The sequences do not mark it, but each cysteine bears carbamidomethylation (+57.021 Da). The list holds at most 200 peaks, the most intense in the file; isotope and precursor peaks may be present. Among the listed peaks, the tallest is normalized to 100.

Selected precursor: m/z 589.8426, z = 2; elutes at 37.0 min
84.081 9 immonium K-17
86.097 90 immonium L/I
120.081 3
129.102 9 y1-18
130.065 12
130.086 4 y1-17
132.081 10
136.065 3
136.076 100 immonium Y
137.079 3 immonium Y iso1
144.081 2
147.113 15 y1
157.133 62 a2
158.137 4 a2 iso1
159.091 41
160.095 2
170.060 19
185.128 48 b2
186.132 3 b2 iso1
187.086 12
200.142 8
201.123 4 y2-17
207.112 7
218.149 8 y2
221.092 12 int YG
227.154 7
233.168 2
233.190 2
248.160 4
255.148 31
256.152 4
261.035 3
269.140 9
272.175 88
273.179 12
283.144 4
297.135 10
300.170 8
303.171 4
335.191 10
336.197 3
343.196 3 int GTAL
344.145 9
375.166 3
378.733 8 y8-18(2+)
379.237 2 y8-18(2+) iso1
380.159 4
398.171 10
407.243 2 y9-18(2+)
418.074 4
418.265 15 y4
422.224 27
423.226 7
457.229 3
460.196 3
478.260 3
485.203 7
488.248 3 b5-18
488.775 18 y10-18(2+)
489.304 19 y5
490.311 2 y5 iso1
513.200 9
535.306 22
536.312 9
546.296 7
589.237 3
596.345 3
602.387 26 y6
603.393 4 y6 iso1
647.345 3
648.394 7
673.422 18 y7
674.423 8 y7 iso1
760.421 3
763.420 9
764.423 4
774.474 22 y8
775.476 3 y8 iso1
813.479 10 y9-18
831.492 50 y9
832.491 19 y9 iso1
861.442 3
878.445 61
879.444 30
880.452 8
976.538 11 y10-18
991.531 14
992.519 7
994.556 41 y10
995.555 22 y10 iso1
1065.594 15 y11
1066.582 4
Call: LAYGTALASIAK
ID confidence: very high, 99%
Other contenders: none in contention
PTMs: none
Molecular formula: C54H91N13O16
Precursor error: -0.0 ppm
Matched intensity: 53%
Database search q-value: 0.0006
Neutral mass: 1177.671 Da
Stretches of unproven order: S9-I10

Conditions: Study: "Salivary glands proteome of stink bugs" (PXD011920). Digested with trypsin. Data acquired on Q Exactive Plus.